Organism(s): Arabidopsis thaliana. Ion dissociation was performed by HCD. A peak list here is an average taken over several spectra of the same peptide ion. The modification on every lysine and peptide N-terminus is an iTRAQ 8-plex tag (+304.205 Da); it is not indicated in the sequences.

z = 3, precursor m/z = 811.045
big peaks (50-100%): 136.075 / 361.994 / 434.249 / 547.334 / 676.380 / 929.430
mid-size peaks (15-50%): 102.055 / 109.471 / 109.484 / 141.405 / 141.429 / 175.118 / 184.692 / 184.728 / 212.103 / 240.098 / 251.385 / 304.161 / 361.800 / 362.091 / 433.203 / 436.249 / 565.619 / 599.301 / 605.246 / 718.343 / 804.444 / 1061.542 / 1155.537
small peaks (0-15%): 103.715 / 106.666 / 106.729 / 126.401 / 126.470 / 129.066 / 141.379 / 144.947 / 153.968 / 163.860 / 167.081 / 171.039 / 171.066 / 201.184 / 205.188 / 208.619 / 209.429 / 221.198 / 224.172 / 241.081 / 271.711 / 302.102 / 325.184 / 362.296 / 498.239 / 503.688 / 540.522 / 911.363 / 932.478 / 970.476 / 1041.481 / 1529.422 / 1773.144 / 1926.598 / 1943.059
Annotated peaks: 175.118 y(1); 304.161 y(2); 433.203 y(3); 605.246 y(5); 718.343 y(6); 929.430 y(8); 434.249 b(1); 547.334 b(2); 676.380 b(3); 804.444 b(4); 932.478 b(5); 1061.542 b(6); 212.103 int(PN); 302.102 int(GDE); 325.184 int(PNI); 102.055 imm(E); 136.075 imm(Y)
Peptide call: ELEQQEYYDPNIGDEER
Probability: 99%
Modifications: only the fixed ones
Source protein: Hsp70-Hsp90 organizing protein 2 (HOP2, Q5XEP2)
Residues: 370-386
Residues whose order the peaks leave open: Y7-D9, P10-N11, G13-D14